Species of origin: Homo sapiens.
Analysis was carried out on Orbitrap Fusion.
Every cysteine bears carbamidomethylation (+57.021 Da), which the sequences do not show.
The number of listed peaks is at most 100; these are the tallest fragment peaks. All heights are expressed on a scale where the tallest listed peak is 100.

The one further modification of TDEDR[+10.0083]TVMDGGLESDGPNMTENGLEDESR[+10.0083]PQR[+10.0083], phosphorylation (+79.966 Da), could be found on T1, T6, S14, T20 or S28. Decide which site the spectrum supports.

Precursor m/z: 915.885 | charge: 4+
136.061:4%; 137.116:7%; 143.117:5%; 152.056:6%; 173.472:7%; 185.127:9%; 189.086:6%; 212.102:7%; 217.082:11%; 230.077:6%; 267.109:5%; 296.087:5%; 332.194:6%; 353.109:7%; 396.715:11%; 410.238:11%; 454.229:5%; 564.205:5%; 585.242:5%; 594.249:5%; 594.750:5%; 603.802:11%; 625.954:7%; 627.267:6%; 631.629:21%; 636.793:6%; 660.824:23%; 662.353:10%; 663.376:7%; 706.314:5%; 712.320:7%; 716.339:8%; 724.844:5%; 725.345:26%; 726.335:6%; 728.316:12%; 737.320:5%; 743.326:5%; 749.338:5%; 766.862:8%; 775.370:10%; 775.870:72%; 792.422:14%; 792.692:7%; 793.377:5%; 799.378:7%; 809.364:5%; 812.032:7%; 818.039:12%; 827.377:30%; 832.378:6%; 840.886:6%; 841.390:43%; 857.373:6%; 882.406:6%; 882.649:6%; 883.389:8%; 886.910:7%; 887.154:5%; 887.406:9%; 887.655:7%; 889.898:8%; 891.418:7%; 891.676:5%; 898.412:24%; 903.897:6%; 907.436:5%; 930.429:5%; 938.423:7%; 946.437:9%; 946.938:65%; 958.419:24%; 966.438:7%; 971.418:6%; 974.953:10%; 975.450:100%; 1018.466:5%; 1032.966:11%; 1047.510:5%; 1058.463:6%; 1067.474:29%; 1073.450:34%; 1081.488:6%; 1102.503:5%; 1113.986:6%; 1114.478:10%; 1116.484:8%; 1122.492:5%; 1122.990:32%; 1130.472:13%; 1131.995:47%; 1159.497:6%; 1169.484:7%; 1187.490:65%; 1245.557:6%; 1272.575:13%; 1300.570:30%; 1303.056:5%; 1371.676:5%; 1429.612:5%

The site that agrees with y13(2+) at 775.870, y16(2+) at 946.938 and y17(2+) at 975.450 is S14 and not T20. A fit to b7 at 827.377, b9 at 1073.450 and b11 at 1187.490 is obtained with S14 and not with T6. When tested against b7 at 827.377, b9 at 1073.450 and b11 at 1187.490, the placement at S14 holds and the placement at T1 does not. TDEDR[+10.0083]TVMDGGLES[+79.9663]DGPNMTENGLEDESR[+10.0083]PQR[+10.0083], modified at S14.

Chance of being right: 0.99
Marked peaks: 975.450 is y17(2+) | 775.870 is y13(2+) | 1187.490 is b11 | 946.938 is y16(2+) | 1131.995 is y20-H3PO4(2+) | 841.390 is y14(2+) | 1073.450 is b9 | 827.377 is b7 | 1300.570 is b12 | 1067.474 is y28(3+) | 725.345 is y12(2+) | 958.419 is b8 | 898.412 is y15(2+) | 660.824 is y11(2+) | 631.629 is y16(3+) | 792.422 is y6 | 1272.575 is a12 | 1130.472 is b10 | 728.316 is b6 | 410.238 is y3 | 603.802 is y10(2+) | 1032.966 is y18(2+) | 396.715 is y6(2+) | 217.082 is b2 | 185.127 is y1 | 889.898 is y15-NH3(2+) | 716.339 is y12-H2O(2+) | 766.862 is y13-H2O(2+) | 1169.484 is b11-H2O | 212.102 is int. PN | 663.376 is y5 | 799.378 is a7 | 938.423 is y16-NH3(2+) | 966.438 is y17-H2O(2+) | 832.378 is y14-H2O(2+) | 230.077 is int. DGG | 1245.557 is y23-H3PO4(2+) | 1159.497 is a11 | 189.086 is a2 | 332.194 is y5(2+) | 627.267 is b5 | 706.314 is b13-H2O(2+) | 1429.612 is b13 | 930.429 is a8 | 809.364 is b7-H2O | 454.229 is y7(2+) | 585.242 is b11-H2O(2+) | 594.249 is b11(2+) | 594.750 is b11(2+) 13C